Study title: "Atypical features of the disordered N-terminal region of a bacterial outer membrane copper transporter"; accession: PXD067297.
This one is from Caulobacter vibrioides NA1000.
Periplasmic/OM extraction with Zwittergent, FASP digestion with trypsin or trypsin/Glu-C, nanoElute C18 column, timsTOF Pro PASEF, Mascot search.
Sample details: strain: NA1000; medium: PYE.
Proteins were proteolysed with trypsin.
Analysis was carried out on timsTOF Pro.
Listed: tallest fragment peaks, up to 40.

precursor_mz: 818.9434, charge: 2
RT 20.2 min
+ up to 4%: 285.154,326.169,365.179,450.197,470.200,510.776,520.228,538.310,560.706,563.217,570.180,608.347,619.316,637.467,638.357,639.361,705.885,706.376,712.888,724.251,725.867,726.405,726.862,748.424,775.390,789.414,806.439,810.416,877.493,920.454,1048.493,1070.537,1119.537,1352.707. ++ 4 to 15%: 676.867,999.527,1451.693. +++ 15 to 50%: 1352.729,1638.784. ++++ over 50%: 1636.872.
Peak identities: 999.527 -> y11; 1352.729 -> y14 +PK(cam)A; 676.867 -> y14²⁺; 285.154 -> b4; 638.357 -> b7 +PK(cam)A; 806.439 -> b9 +PA; 877.493 -> b10 +A; 789.414 -> b9-NH3; 810.416 -> p-NH3²⁺; 1636.872 -> p
Peptide: AAAAPK(cam)APAAGLEGATGR, 40%
Measured neutral mass: 1635.872 Da